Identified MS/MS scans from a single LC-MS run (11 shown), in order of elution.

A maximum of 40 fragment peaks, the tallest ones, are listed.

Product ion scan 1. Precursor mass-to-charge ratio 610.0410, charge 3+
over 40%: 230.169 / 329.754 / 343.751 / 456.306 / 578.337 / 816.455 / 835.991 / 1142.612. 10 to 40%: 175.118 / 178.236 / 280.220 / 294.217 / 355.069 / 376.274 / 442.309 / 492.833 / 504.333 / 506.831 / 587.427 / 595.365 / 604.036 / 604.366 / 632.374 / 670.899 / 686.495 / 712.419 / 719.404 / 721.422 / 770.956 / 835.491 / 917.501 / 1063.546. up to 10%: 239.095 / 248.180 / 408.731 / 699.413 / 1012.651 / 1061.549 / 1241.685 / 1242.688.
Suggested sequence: [TMT6plex]-K[TMT6plex]VPQTPSSGTVLR
Certainty: 0.99
Explained intensity: 59%
Annotated peaks:
  175.118 y1
  632.374 y6
  719.404 y7
  816.455 y8
  408.731 y8 2+
  917.501 y9
  1142.612 y11
  1241.685 y12
  587.427 b1
  294.217 b1 2+
  686.495 b2
  343.751 b2 2+
  456.306 b4 2+
  1012.651 b5
  506.831 b5 2+
  670.899 b9 2+
  721.422 b10 2+
  770.956 b11 2+
  712.419 b10-H2O 2+
  604.036 p-H2O 3+
  604.366 p-NH3 3+
  230.169 cleaved tag
  1242.688 y12 isotope

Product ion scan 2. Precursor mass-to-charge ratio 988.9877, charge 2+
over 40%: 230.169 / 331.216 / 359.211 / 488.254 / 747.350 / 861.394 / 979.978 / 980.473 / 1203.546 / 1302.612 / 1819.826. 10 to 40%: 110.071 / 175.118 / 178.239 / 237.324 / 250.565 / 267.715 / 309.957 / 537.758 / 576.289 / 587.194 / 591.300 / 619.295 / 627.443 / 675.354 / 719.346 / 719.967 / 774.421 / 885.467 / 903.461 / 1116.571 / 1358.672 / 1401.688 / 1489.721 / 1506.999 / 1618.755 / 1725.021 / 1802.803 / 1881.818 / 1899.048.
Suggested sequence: [TMT6plex]-EEMQNNVEVVHTYR
Certainty: 0.99
Explained intensity: 71%
Annotated peaks:
  175.118 y1
  576.289 y4
  675.354 y5
  774.421 y6
  903.461 y7
  1116.571 y9
  1358.672 y11
  1489.721 y12
  1618.755 y13
  359.211 b1
  488.254 b2
  619.295 b3
  747.350 b4
  861.394 b5
  1203.546 b8
  1302.612 b9
  1401.688 b10
  331.216 a1
  591.300 a3
  979.978 p-H2O 2+
  980.473 p-NH3 2+
  110.071 imm(H)
  230.169 cleaved tag

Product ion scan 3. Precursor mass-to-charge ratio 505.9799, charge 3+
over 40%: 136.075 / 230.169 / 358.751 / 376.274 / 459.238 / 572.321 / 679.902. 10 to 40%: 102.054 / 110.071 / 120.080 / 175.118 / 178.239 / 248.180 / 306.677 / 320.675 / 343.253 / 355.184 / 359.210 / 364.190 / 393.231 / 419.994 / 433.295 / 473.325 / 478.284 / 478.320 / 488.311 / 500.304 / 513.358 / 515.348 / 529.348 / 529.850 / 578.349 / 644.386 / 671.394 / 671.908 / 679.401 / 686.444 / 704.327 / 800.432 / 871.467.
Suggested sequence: [TMT6plex]-NDLVEALK[TMT6plex]R
Certainty: 0.99
Explained intensity: 42%
Annotated peaks:
  175.118 y1
  358.751 y4 2+
  529.348 y7 2+
  459.238 b2
  572.321 b3
  671.394 b4
  800.432 b5
  871.467 b6
  515.348 y2-NH3
  578.349 y8-NH3 2+
  500.304 p-NH3 3+
  102.054 imm(E)
  230.169 cleaved tag
  529.850 y7 2+ isotope

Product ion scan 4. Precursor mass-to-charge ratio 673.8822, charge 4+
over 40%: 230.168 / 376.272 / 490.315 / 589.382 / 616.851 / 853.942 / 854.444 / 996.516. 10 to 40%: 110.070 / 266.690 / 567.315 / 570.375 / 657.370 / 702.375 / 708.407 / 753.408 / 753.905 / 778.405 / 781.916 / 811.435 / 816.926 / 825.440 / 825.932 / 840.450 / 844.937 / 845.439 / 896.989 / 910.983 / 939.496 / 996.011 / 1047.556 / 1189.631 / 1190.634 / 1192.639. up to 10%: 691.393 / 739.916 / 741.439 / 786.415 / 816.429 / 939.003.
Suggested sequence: [TMT6plex]-TNHRPQVAVIC[Carbamidomethyl]GSGLGNLVNK[TMT6plex]
Certainty: 0.99
Explained intensity: 65%
Annotated peaks:
  376.272 y1
  490.315 y2
  589.382 y3
  567.315 b8 2+
  616.851 b9 2+
  753.408 b11 2+
  781.916 b12 2+
  825.440 b13 2+
  853.942 b14 2+
  939.003 b16 2+
  996.011 b17 2+
  816.429 b13-H2O 2+
  816.926 b13-NH3 2+
  844.937 b14-H2O 2+
  845.439 b14-NH3 2+
  110.070 imm(H)
  230.168 cleaved tag
  753.905 b11 2+ isotope
  854.444 b14 2+ isotope

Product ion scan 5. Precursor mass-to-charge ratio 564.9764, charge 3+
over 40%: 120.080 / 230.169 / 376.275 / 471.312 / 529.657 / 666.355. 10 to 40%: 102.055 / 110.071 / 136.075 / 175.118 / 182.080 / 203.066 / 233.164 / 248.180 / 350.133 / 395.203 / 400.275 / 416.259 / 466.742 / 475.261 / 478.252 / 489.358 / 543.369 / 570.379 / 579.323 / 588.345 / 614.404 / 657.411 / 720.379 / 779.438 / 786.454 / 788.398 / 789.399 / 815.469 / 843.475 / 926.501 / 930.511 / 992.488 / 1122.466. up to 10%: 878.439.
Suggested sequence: [TMT6plex]-TM[Oxidation]LESAGGLIQTAR
Certainty: 0.90
Explained intensity: 20%
Annotated peaks:
  175.118 y1
  475.261 y4
  588.345 y5
  815.469 y8
  478.252 b2
  720.379 b4
  878.439 b6
  992.488 b8
  789.399 b5-H2O
  102.055 imm(E)
  230.169 cleaved tag

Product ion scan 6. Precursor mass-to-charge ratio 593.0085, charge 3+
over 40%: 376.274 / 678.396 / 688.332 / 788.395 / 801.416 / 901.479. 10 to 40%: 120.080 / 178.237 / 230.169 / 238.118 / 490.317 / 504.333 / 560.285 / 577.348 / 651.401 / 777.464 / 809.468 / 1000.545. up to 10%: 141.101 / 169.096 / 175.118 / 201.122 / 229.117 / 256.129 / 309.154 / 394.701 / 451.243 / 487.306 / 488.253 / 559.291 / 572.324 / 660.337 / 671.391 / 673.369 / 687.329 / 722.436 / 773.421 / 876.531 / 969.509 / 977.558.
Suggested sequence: [TMT6plex]-SGGELDIVVTSNK[TMT6plex]
Certainty: 0.99
Explained intensity: 57%
Annotated peaks:
  376.274 y1
  490.317 y2
  577.348 y3
  678.396 y4
  777.464 y5
  876.531 y6
  560.285 b4
  673.369 b5
  788.395 b6
  901.479 b7
  1000.545 b8
  201.122 int VT
  229.117 int LD
  230.169 cleaved tag
Likely co-fragmented peptide: [TMT6plex]-EEAEIPASAFQK[TMT6plex], 3+, precursor 593.33. Ions: b2 488.253, y2 504.333, b3 559.291, y3 651.401, b4 688.332, y4 722.436, b5 801.416, y5 809.468, b7 969.509, y7 977.558

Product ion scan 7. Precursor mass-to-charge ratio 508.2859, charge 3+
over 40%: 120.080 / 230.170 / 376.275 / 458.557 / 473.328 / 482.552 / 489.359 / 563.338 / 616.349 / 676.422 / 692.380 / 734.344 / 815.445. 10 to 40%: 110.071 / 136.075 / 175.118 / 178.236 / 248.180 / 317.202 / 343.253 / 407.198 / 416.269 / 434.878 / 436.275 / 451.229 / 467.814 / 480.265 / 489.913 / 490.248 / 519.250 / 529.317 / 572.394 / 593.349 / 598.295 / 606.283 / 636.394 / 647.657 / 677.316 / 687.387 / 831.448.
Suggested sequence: [TMT6plex]-SVFILGASGETGR
Certainty: 0.99
Explained intensity: 36%
Annotated peaks:
  175.118 y1
  519.250 y5
  606.283 y6
  677.316 y7
  734.344 y8
  317.202 b1
  416.269 b2
  563.338 b3
  676.422 b4
  120.080 imm(F)
  230.170 cleaved tag

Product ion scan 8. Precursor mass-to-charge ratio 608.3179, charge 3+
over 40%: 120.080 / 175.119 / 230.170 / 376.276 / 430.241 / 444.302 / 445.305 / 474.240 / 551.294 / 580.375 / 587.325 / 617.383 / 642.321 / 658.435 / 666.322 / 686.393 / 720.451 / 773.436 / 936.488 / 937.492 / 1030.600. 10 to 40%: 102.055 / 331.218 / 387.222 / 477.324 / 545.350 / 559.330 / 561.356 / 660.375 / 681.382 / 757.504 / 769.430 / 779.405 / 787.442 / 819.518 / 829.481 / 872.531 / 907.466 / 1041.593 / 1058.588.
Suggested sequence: [TMT6plex]-EDIVTEQIDFSAAR
Certainty: 0.99
Explained intensity: 40%
Annotated peaks:
  175.119 y1
  551.294 y5
  666.322 y6
  779.405 y7
  907.466 y8
  474.240 b2
  587.325 b3
  686.393 b4
  787.442 b5
  769.430 b5-H2O
  331.218 a1
  559.330 a3
  102.055 imm(E)
  120.080 imm(F)
  230.170 cleaved tag
Likely co-fragmented peptide: [TMT6plex]-TLTIVDTGIGM[Oxidation]TK[TMT6plex], 3+, precursor 608.69. Ions: y1 376.276, b2 444.302, y2 477.324, b3 545.350, b4 658.435, y4 681.382, b5 757.504, b6 872.531, b8 1030.600

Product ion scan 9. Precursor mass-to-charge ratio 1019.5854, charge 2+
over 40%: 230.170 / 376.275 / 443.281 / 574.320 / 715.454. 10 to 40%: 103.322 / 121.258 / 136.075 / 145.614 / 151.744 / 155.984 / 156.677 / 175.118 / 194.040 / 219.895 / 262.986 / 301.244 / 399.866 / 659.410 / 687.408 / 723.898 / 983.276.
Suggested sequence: [TMT6plex]-VNMITASYITPELK[TMT6plex]
Certainty: 0.90
Explained intensity: 63%
Annotated peaks:
  376.275 y1
  715.454 y4
  443.281 b2
  574.320 b3
  687.408 b4
  301.244 a1
  659.410 a4
  136.075 imm(Y)
  230.170 cleaved tag

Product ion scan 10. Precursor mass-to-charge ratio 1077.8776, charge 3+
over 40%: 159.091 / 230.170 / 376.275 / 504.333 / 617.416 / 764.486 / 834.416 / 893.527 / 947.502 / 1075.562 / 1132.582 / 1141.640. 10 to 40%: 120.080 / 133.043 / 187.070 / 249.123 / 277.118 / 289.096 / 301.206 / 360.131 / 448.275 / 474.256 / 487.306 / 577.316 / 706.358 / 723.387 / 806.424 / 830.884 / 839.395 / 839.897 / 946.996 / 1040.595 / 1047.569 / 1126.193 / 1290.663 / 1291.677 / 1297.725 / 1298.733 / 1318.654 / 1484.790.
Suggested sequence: [TMT6plex]-AFEEQLQGWC[Carbamidomethyl]QAAGEGVTFEFIQK[TMT6plex]
Certainty: 0.99
Explained intensity: 90%
Annotated peaks:
  376.275 y1
  504.333 y2
  617.416 y3
  764.486 y4
  893.527 y5
  1040.595 y6
  1141.640 y7
  1297.725 y9
  301.206 b1
  448.275 b2
  577.316 b3
  706.358 b4
  834.416 b5
  947.502 b6
  1075.562 b7
  1132.582 b8
  1318.654 b9
  487.306 y2-NH3
  806.424 a5
  1047.569 a7
  1290.663 a9
  187.070 int GE
  249.123 int TF
  277.118 int FE
  289.096 int C[Carbamidomethyl]Q
  360.131 int C[Carbamidomethyl]QA
  120.080 imm(F)
  133.043 imm(C(cam))
  159.091 imm(W)
  230.170 cleaved tag
  1291.677 a9 isotope
  1298.733 y9 isotope

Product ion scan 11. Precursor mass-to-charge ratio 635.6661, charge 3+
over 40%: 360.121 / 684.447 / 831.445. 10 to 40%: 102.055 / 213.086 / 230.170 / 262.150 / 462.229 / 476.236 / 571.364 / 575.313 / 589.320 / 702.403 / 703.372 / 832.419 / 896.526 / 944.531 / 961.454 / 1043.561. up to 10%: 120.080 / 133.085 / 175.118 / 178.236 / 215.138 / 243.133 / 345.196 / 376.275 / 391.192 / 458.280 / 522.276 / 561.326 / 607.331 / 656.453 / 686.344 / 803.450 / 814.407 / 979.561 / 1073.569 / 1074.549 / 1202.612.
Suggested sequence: [TMT6plex]-DMLLELEEQLAESR
Certainty: 0.99
Explained intensity: 55%
Annotated peaks:
  175.118 y1
  262.150 y2
  391.192 y3
  462.229 y4
  575.313 y5
  703.372 y6
  832.419 y7
  961.454 y8
  1074.549 y9
  345.196 b1
  476.236 b2
  589.320 b3
  702.403 b4
  831.445 b5
  944.531 b6
  1073.569 b7
  1202.612 b8
  686.344 y6-NH3
  814.407 y7-H2O
  561.326 a3
  803.450 a5
  215.138 int LE-CO
  243.133 int LE
  102.055 imm(E)
  230.170 cleaved tag

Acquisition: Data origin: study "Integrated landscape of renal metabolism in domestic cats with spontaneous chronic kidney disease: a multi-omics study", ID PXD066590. The sample is from Felis catus. Recorded for this sample: material: kidney cortex. Protease: trypsin. Run on Orbitrap Fusion Lumos.